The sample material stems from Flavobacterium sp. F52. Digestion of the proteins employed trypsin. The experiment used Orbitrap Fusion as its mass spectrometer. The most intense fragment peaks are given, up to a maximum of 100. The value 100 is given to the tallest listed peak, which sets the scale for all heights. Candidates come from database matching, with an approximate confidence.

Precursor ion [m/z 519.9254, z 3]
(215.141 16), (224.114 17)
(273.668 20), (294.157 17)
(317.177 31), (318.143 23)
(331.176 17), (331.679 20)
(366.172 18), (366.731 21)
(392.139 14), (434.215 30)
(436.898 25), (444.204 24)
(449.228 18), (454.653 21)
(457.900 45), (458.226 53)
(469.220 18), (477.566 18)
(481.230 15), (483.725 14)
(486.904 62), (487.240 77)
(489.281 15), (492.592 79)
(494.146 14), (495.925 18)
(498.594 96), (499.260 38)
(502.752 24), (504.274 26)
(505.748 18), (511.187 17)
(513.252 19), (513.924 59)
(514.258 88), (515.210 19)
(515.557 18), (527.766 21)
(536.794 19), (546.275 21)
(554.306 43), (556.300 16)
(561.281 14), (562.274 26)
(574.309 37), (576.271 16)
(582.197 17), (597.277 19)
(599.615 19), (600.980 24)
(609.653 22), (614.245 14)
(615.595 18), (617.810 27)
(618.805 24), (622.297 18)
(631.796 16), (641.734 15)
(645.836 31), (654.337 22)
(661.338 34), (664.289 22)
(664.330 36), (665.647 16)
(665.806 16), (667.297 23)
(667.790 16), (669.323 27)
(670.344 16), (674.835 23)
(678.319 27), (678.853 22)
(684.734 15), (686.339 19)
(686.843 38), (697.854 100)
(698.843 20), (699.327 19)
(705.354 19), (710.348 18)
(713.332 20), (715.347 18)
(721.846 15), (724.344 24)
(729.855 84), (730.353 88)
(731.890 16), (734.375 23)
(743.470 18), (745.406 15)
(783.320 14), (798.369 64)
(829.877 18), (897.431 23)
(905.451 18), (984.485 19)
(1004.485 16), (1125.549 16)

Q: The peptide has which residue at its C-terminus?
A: K (lysine).

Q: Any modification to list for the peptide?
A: Yes, the following: oxidation on M12.

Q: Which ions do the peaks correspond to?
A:
554.31: y4
669.32: y5 +D
798.37: y6 +E
897.43: y7 +V
449.23: y7(2+)
984.49: y8 +S
617.81: y10(2+) +IH
686.34: y11(2+) +H
729.86: y12(2+) +S
486.90: y12(3+)
574.31: b5
661.34: b6 +S
331.18: b6(2+)
1004.49: b9 +VED
502.75: b9(2+)
576.27: b10(2+) +F
734.38: y6-CH4SO
483.73: y8-H2O(2+)
654.34: y11-CH4SO(2+)
697.85: y12-CH4SO(2+)
556.30: b5-H2O
498.59: parent-CH4SO(3+)
513.92: parent-H2O(3+)
514.26: parent-NH3(3+)
487.24: y12(3+) iso1
730.35: y12(2+) iso1

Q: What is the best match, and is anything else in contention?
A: VSHIHSVEDFIM(+15.99)K, probability 0.99